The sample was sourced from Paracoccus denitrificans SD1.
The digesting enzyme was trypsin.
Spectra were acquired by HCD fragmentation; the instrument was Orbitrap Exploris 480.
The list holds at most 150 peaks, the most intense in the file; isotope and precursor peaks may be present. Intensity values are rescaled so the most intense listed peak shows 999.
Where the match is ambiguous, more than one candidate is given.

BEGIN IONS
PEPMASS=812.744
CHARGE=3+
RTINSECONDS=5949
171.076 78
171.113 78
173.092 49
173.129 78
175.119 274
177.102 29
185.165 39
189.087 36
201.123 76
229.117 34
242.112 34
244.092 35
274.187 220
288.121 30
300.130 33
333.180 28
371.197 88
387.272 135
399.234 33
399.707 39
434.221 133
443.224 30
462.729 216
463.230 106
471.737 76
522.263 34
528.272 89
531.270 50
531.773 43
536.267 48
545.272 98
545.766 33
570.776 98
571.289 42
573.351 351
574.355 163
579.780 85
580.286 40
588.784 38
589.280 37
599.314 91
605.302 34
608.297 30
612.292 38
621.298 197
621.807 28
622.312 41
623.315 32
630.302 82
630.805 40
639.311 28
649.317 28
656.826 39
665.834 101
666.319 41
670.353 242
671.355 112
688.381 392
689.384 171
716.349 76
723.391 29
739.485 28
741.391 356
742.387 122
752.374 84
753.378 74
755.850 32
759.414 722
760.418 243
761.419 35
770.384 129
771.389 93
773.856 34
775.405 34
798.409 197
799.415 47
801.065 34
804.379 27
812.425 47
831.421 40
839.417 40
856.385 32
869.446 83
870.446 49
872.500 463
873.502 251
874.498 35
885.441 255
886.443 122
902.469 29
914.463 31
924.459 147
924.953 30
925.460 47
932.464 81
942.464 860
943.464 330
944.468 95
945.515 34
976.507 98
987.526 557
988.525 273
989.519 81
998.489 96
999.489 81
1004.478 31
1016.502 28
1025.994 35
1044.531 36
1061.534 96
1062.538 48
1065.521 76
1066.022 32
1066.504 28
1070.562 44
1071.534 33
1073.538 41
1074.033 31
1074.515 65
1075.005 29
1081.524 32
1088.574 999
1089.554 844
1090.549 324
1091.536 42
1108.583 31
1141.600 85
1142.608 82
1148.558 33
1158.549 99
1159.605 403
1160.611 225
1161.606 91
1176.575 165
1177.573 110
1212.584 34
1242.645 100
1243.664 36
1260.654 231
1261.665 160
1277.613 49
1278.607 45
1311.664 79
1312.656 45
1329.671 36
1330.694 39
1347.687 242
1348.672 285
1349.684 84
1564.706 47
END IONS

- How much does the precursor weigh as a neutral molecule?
  From (m/z − 1.00728) × 3 we get 2435.210 Da.

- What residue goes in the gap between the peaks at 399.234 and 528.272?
  Subtraction gives 129.038, which matches the residue mass of glutamate (E) (129.043).

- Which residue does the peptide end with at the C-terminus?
  Residue: arginine (R).

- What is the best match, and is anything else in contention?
  * ERLEAAAGSGFSTATDLADWLVR - confident

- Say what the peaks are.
  171.076 [int ST-H2O], 173.092 [int TA], 175.119 [y1], 189.087 [int ST], 201.123 [int DL-CO], 229.117 [int DL], 274.187 [y2], 288.121 [int ATD], 371.197 [b7^2], 387.272 [y3], 399.234 [b3], 399.707 [b8^2], 434.221 [b9-H2O^2], 443.224 [b9^2], 462.729 [b10-H2O^2], 463.230 [b10-H2O^2+i], 471.737 [b10^2], 528.272 [b4], 536.267 [b11-H2O^2], 545.272 [b11^2], 573.351 [y4], 574.355 [y4+i], 579.780 [b12-H2O^2], 580.286 [b12-H2O^2+i], 588.784 [b12^2], 589.280 [b12^2+i], 599.314 [b5], 622.312 [y11-NH3^2], 630.302 [b13-H2O^2], 630.805 [b13-H2O^2+i], 639.311 [b13^2], 666.319 [b14-NH3^2], 670.353 [b6], 671.355 [b6+i], 688.381 [y5], 689.384 [y5+i], 716.349 [b15-H2O^2], 741.391 [b7], 759.414 [y6], 760.418 [y6+i], 761.419 [y6+2i], 773.856 [b16-H2O^2], 798.409 [b8], 799.415 [b8+i], 839.417 [b17^2], 872.500 [y7], 873.502 [y7+i], 874.498 [y7+2i], 885.441 [b9], 886.443 [b9+i], 914.463 [a10], 924.459 [b10-H2O], 925.460 [b10-H2O+i], 942.464 [b10], 943.464 [b10+i], 944.468 [b10+2i], 987.526 [y8], 988.525 [y8+i], 1070.562 [y9-H2O], 1071.534 [b11-H2O], 1088.574 [y9], 1141.600 [y10-H2O], 1142.608 [y10-H2O+i], 1158.549 [b12-H2O], 1159.605 [y10], 1160.611 [y10+i], 1161.606 [y10+2i], 1176.575 [b12], 1177.573 [b12+i], 1242.645 [y11-H2O], 1260.654 [y11], 1261.665 [y11+i], 1277.613 [b13], 1278.607 [b13+i], 1329.671 [y12-H2O], 1347.687 [y12], 1564.706 [b16]

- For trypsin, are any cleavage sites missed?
  Yes, 1; the enzyme did not cut after R2.

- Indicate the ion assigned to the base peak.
  The peak at m/z 1088.574 is assigned to y9, which represents the last 9 residues (TDLADWLVR), charge 1+.

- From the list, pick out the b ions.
  b3, b4, b5, b6, b7, b8, b9, b10, b11, b12, b13, b16 and b17.